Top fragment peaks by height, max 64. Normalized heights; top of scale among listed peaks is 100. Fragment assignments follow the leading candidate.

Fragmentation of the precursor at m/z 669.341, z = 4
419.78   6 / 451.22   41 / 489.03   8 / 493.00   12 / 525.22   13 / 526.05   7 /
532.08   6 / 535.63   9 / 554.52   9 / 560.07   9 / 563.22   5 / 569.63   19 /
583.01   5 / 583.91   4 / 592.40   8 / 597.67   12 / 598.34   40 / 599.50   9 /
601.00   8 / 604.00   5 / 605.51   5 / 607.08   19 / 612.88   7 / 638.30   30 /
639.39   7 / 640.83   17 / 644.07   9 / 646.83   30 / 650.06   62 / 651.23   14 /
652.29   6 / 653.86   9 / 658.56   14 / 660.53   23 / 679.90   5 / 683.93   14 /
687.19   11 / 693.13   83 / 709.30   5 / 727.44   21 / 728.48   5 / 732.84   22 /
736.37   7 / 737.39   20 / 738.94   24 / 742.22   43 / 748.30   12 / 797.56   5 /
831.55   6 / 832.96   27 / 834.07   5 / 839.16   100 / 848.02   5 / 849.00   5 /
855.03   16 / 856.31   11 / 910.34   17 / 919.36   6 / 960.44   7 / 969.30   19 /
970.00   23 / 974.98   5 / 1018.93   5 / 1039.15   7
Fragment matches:
451.22: y(1)
598.34: y(2)
727.44: y(3)
856.31: y(4)
732.84: y(9) 2+
797.56: y(10) 2+
855.03: y(11) 2+
1018.93: y(14) 2+
525.22: b(2)
638.30: b(3)
737.39: b(4)
738.94: b(10) 2+
599.50: y(2) isotope
639.39: b(3) isotope
728.48: y(3) isotope
Assignment: [+304.2071]-GYLVTQDELDQTLEEFK[+304.2071] and a calcium ion in place of two protons (+37.947 Da), position not fixed by the fragments, probability 90%
Organism: Mus musculus
Precursor neutral mass: 2673.335 Da

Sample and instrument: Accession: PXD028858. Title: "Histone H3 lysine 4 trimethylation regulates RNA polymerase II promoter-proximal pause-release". Species of origin: Mus musculus. The sample: strain: E14 embryonic stem cells, DPY30-mAID; material: cells; extract: immunoprecipitate; mixed conditions: vehicle (DMSO) 0 h and auxin 8 h; anti-RNA polymerase II and IgG control pull-downs. The digesting enzyme was trypsin. Spectra were recorded on Orbitrap Fusion Lumos using CID fragmentation. Fragment tolerance: 0.5 m/z.